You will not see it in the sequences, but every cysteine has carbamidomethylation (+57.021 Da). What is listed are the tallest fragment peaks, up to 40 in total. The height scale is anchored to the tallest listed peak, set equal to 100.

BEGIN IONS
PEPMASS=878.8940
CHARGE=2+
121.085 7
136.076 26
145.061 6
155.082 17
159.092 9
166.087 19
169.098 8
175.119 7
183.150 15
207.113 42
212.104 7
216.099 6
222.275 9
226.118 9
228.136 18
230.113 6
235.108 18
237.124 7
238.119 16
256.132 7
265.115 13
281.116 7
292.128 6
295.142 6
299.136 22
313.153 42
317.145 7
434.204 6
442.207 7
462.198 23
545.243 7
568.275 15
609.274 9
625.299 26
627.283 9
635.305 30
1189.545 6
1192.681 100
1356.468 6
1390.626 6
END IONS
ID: SGATYFEFTQGPASFF - 0.99
Formula: C84H109N17O25 | Precursor mass error: -2.6 ppm | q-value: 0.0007 | Taxon: Sordaria macrospora | Neutral mass: 1755.773 Da | Order taken from the database: S1-G2, Y5-F6, E7-Q10, P12-S14
Assigned peaks:
313.15  y2
625.30  y6
136.08  Y immonium
462.20  b5-H2O
299.14  b4-H2O
166.09  y1
238.12  PAS-H2O internal
568.28  y5
226.12  GPA internal
627.28  b6
609.27  b6-H2O
317.15  b4
256.13  PAS internal
212.10  GAT-H2O internal
216.10  b3
230.11  GAT internal
295.14  y2-H2O
434.20  FTQG internal
145.06  b2

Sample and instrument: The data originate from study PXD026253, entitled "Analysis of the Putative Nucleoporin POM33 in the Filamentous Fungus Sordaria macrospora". The sample analysed here came from Sordaria macrospora. Sample conditions: material: mycelium; medium: biomalt maize medium (BMM), liquid; time: 3 days growth; extract: anti-TagRFP-T pulldown, in-gel tryptic digest. The sample was digested using trypsin. Tandem mass spectra were obtained on Q Exactive HF. Where isotope peaks gave a fragment's charge, it was converted to its singly charged m/z.